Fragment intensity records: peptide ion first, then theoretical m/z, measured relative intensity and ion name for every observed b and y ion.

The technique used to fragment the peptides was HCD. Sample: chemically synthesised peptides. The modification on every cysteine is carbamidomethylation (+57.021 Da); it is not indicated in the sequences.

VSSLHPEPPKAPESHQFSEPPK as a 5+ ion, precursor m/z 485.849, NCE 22
147.113 1 y1+
187.108 5 b2+
244.166 1 y2+
262.645 1 b5++
341.218 5 y3+
358.198 1 b10+++
375.693 1 b7++
381.877 1 b11+++
416.714 1 y7++
428.207 5 y11+++
451.886 3 y12+++
485.243 47 y8++
486.253 100 b14+++
524.283 1 b5+
528.759 3 y9++
531.939 1 b15+++
536.793 2 b10++
557.293 2 y5+
559.286 7 y15+++
572.311 2 b11++
574.625 1 b16+++
634.651 6 y17+++
641.807 4 y11++
677.325 4 y12++
680.338 2 y18+++
704.361 2 y6+

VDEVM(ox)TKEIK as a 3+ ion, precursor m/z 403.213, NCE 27
147.113 28 y1+
215.103 17 b2+
259.171 1 y4++
260.197 41 y2+
309.695 1 y5++
344.145 11 b3+
383.212 11 y6++
389.239 6 y3+
432.747 35 y7++
497.268 21 y8++
517.334 5 y4+
554.781 100 y9++
590.249 1 b5+
618.382 17 y5+
765.417 21 y6+
864.486 9 y7+
948.434 1 b8+

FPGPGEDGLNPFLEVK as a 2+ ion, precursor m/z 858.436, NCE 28
147.113 24 y1+
245.128 19 b2+
246.181 26 y2+
302.150 12 b3+
375.224 17 y3+
700.294 8 b7+
707.864 28 y13++
732.429 29 y6+
736.375 40 y14++
784.901 100 y15++
846.472 15 y7+
984.442 33 b10+
1016.578 20 y9+
1131.604 22 y10+
1228.563 13 b12+
1414.721 15 y13+
1470.690 18 b14+
1471.743 34 y14+

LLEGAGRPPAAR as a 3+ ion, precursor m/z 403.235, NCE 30
175.119 25 y1+
227.175 9 b2+
256.153 2 y5++
317.193 1 y3+
362.714 3 y7++
398.233 2 y8++
414.246 1 y4+
426.744 48 y9++
491.265 100 y10++
511.299 22 y5+
547.807 36 y11++

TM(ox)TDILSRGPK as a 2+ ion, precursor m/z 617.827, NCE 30
147.113 71 y1+
244.166 42 y2+
249.090 53 b2+
465.165 38 b4+
544.320 53 y5+
657.404 59 y6+
770.488 60 y7+
885.515 20 y8+
986.563 100 y9+

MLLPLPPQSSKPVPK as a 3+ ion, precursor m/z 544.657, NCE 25
147.113 1 y1+
244.166 5 y2+
245.132 47 b2+
358.216 12 b3+
440.287 1 y4+
455.269 1 b4+
484.282 2 y9++
532.809 100 y10++
568.353 1 b5+
589.351 5 y11++
637.877 65 y12++
655.414 1 y6+
694.419 22 y13++
742.446 1 y7+
750.961 2 y14++
870.504 1 y8+
967.557 3 y9+
1064.610 6 y10+
1177.694 1 y11+

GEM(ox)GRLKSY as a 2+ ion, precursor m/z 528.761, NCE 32
182.081 75 y1+
187.071 74 b2+
269.113 100 y2+
334.107 11 b3+
394.708 21 b7++
397.208 22 y3+
435.729 51 y7++
438.224 68 b8++
500.250 14 y8++
510.292 4 y4+
547.229 19 b5+
660.313 21 b6+
666.393 4 y5+
723.415 60 y6+
788.408 68 b7+
870.450 42 y7+
875.440 10 b8+